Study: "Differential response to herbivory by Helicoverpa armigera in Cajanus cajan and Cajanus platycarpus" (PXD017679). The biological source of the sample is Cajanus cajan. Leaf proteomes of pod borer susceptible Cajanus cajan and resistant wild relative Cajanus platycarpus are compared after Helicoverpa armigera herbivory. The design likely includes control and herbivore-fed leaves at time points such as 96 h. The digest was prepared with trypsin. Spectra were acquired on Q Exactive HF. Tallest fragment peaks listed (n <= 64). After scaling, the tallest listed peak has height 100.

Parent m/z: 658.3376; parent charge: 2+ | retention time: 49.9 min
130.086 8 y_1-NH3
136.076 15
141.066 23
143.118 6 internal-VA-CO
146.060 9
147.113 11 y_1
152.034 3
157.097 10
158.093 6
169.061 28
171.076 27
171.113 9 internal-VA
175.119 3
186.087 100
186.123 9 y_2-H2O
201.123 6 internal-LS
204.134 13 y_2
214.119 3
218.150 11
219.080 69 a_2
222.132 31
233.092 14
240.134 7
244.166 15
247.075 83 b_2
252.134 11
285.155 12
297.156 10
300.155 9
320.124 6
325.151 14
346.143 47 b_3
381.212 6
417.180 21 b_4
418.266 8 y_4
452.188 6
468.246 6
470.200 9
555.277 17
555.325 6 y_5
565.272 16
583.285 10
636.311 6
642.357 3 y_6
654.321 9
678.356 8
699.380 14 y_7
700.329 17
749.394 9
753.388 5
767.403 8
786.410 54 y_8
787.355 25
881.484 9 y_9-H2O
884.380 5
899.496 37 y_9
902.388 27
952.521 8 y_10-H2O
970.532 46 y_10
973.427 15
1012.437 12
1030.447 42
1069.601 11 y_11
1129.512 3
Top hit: DMVALSGSHTIGK
Match confidence: secure, 99%
Molecular formula: C55H94N16O19S
Monoisotopic mass: 1314.6602 Da
Bonds covered: 10 of 12
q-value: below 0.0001
Taxon: Cajanus cajan
Measured neutral mass: 1314.661 Da